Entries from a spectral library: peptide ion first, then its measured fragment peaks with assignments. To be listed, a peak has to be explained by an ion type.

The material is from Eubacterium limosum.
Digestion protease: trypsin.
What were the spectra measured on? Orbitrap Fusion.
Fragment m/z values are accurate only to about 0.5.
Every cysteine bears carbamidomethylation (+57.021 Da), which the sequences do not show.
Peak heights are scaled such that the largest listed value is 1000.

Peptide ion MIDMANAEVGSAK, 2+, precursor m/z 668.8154
217.2: 192 "a2"
245.1: 154 "b2"
305.2: 114 "y3"
344.2: 43 "y4-H2O"
360.1: 289 "b3"
362.2: 191 "y4"
363.1: 37 "y4 iso1"
461.3: 195 "y5"
463.2: 53 "a4"
491.3: 83 "b4"
534.3: 39 "a5"
547.0: 90 "y11^2"
562.3: 256 "b5"
563.2: 64 "b5 iso1"
573.4: 89 "y6-NH3"
590.3: 255 "y6"
591.3: 48 "y6 iso1"
603.5: 58 "y12^2"
644.4: 109 "y7-NH3"
661.4: 204 "y7"
662.4: 55 "y7 iso1"
730.3: 95 "b7-NH3"
731.4: 38 "b7-NH3 iso1"
747.4: 125 "b7"
748.5: 37 "b7 iso1"
775.4: 651 "y8"
776.4: 163 "y8 iso1"
846.4: 517 "y9"
847.4: 203 "y9 iso1"
859.4: 120 "b8-NH3"
860.5: 41 "b8-NH3 iso1"
876.4: 75 "b8"
958.5: 61 "b9-NH3"
975.6: 175 "b9"
976.5: 53 "b9 iso1"
977.5: 211 "y10"
978.6: 67 "y10 iso1"
1032.5: 116 "b10"
1033.5: 54 "b10 iso1"
1092.6: 1000 "y11"
1093.6: 478 "y11 iso1"
1119.6: 53 "b11"
1190.6: 40 "b12"
Est. probability: 99%

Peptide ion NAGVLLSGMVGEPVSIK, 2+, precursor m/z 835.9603
342.3: 81 "b4"
347.2: 317 "y3"
438.2: 66 "b5-NH3"
455.3: 54 "b5"
525.4: 50 "y5-H2O"
543.4: 836 "y5"
544.4: 139 "y5 iso1"
551.4: 147 "b6-NH3"
568.4: 142 "b6"
638.4: 195 "b7-NH3"
655.4: 149 "b7"
656.5: 71 "b7 iso1"
672.4: 490 "y6"
673.4: 103 "y6 iso1"
695.5: 70 "b8-NH3"
729.5: 1000 "y7"
730.5: 200 "y7 iso1"
826.8: 289 "precursor-H2O^2"
828.5: 241 "y8"
829.6: 48 "y8 iso1"
924.6: 64 "b10-H2O"
925.5: 230 "b10-NH3"
926.5: 55 "b10-NH3 iso1"
942.6: 642 "b10"
943.5: 219 "b10 iso1"
959.6: 180 "y9"
960.5: 53 "y9 iso1"
971.6: 48 "a11"
982.5: 99 "b11-NH3"
999.6: 367 "b11"
1000.5: 120 "b11 iso1"
1016.6: 595 "y10"
1017.7: 235 "y10 iso1"
1103.7: 589 "y11"
1104.7: 220 "y11 iso1"
1110.6: 52 "b12-H2O"
1111.7: 102 "b12-NH3"
1112.7: 55 "b12-NH3 iso1"
1128.7: 728 "b12"
1129.6: 246 "b12 iso1"
1216.8: 281 "y12"
1217.7: 102 "y12 iso1"
1324.8: 640 "b14"
1325.7: 241 "b14 iso1"
1329.9: 292 "y13"
1330.9: 180 "y13 iso1"
1506.9: 62 "b16-H2O"
1524.9: 161 "b16"
1525.9: 93 "b16 iso1"
Est. probability: 99%

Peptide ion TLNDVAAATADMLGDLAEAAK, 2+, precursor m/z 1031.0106
717.5: 259 "y7"
738.4: 183 "b8-H2O"
756.4: 183 "b8"
774.5: 932 "y8"
775.4: 213 "y8 iso1"
857.5: 155 "b9"
887.6: 362 "y9"
910.5: 255 "b10-H2O"
923.9: 1000 "y19^2"
928.4: 146 "b10"
1018.6: 270 "y10"
1019.6: 170 "y10 iso1"
1022.0: 694 "precursor-H2O^2"
1133.6: 588 "y11"
1134.6: 320 "y11 iso1"
1174.7: 158 "b12"
1204.7: 523 "y12"
1205.8: 246 "y12 iso1"
1287.6: 453 "b13"
1305.7: 784 "y13"
1306.7: 317 "y13 iso1"
1344.8: 207 "b14"
1376.7: 617 "y14"
1377.7: 147 "y14 iso1"
1447.8: 407 "y15"
1448.9: 165 "y15 iso1"
1518.8: 471 "y16"
1519.9: 155 "y16 iso1"
1643.9: 219 "b17"
1772.9: 186 "b18"
Est. probability: 99%

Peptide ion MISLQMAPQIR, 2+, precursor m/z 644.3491
217.2: 63 "a2"
314.3: 64 "b3-H2O"
427.3: 100 "b4-H2O"
496.3: 148 "y4-NH3"
513.4: 1000 "y4"
514.3: 207 "y4 iso1"
522.5: 110 "y9^2"
573.4: 163 "b5"
584.4: 379 "y5"
585.4: 125 "y5 iso1"
704.4: 160 "b6"
705.4: 54 "b6 iso1"
715.5: 371 "y6"
716.5: 110 "y6 iso1"
757.4: 107 "b7-H2O"
775.4: 464 "b7"
776.4: 152 "b7 iso1"
843.5: 294 "y7"
1025.5: 62 "y9-H2O"
1043.6: 183 "y9"
1044.6: 84 "y9 iso1"
1113.6: 80 "b10"
Est. probability: 99%

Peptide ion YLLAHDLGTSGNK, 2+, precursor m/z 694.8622
249.1: 258 "a2"
277.2: 266 "b2"
390.2: 133 "b3"
464.8: 331 "y9^2"
500.4: 163 "y10^2"
506.3: 112 "y5"
557.0: 495 "y11^2"
563.4: 290 "y6"
570.4: 66 "a5"
598.4: 160 "b5"
599.4: 57 "b5 iso1"
613.6: 176 "y12^2"
658.3: 56 "y7-H2O"
676.4: 432 "y7"
677.3: 247 "y7 iso1"
686.0: 753 "precursor-H2O^2"
713.3: 241 "b6"
714.3: 59 "b6 iso1"
791.5: 618 "y8"
792.5: 243 "y8 iso1"
826.6: 80 "b7"
883.5: 74 "b8"
910.4: 72 "y9-H2O"
928.5: 1000 "y9"
929.5: 232 "y9 iso1"
984.5: 93 "b9"
999.6: 715 "y10"
1000.5: 227 "y10 iso1"
1094.5: 53 "y11-H2O"
1112.6: 365 "y11"
1113.7: 232 "y11 iso1"
Est. probability: 99%